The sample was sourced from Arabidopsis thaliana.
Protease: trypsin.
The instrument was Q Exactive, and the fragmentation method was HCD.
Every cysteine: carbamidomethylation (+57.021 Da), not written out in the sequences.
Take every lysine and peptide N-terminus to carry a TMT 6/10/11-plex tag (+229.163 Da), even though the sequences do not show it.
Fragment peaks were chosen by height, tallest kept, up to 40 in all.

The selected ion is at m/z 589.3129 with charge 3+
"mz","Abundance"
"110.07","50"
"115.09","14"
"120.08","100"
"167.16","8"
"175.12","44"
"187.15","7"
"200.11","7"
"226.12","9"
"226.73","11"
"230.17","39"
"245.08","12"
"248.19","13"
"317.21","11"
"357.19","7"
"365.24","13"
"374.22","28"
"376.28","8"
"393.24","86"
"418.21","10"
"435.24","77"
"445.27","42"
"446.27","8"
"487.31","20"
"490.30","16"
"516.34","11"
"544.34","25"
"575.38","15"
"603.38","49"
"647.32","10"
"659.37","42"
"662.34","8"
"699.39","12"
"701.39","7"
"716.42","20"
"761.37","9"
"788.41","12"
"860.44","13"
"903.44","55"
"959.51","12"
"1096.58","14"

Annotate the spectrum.
120.08 (Imm-F) | 903.44 (b6) | 175.12 (y1) | 659.37 (b4) | 445.27 (b2) | 230.17 (tag ion) | 374.22 (y3) | 544.34 (b3) | 487.31 (y4) | 716.42 (y6) | 245.08 (internal DE) | 788.41 (b5) | 699.39 (y6-NH3) | 516.34 (a3) | 317.21 (b1) | 446.27 (b2 isotope) | 357.19 (y3-NH3) | 200.11 (internal AQ)

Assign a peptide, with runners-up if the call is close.
SQVDEDFQTIAQR, 0.99

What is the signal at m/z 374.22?
The identity of the m/z 374.22 peak is y3: the last 3 residues (AQR), charge 1+.

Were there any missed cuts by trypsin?
No missed cleavages.

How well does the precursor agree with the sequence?
The deviation from the calculated m/z of 589.3021 is +18.3 ppm.

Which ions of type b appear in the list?
b1, b2, b3, b4, b5 and b6.